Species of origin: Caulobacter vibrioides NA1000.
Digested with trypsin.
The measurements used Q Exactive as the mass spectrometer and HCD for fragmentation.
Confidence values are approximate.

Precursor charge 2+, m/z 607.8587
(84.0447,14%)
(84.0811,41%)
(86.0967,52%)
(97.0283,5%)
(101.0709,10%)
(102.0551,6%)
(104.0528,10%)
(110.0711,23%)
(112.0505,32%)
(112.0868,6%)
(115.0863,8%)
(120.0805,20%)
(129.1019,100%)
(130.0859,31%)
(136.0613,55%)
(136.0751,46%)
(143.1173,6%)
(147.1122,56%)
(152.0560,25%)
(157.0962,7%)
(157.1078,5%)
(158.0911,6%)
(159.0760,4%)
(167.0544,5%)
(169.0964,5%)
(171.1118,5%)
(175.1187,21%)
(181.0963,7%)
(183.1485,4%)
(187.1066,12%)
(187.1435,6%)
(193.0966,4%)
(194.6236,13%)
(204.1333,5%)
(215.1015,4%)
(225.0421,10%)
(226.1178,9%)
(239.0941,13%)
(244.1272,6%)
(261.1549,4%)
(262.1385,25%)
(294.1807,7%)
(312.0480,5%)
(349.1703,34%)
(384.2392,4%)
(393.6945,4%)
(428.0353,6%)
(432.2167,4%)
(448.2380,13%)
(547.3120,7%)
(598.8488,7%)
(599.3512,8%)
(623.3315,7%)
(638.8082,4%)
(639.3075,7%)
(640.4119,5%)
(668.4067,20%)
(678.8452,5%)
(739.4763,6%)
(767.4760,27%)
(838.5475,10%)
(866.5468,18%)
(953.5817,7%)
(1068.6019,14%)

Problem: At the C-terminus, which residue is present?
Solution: Lysine, written K.

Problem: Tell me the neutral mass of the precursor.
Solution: Subtract 1.00728 from the m/z and multiply the result by 2: 1213.703 Da.

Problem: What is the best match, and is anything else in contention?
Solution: RILEGVVVSDK (prob. 0.99)

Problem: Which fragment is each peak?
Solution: 84.0447 [imm E-18], 84.0811 [imm K-17], 86.0967 [imm L/I], 102.0551 [imm E], 112.0868 [imm R-17], 129.1019 [y1-18], 130.0859 [y1-17], 147.1122 [y1], 244.1272 [y2-18], 262.1385 [y2], 349.1703 [y3], 384.2392 [b7^2], 448.2380 [y4], 547.3120 [y5], 598.8488 [prec-18^2], 599.3512 [prec-18^2 M+1], 640.4119 [a6], 668.4067 [b6], 739.4763 [a7], 767.4760 [b7], 838.5475 [a8], 866.5468 [b8], 953.5817 [b9], 1068.6019 [b10]

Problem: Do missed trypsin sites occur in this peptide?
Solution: 1, on the C-terminal side of R1.

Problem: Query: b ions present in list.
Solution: b6, b7, b8, b9 and b10.

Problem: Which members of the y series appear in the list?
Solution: y1, y2, y3, y4 and y5.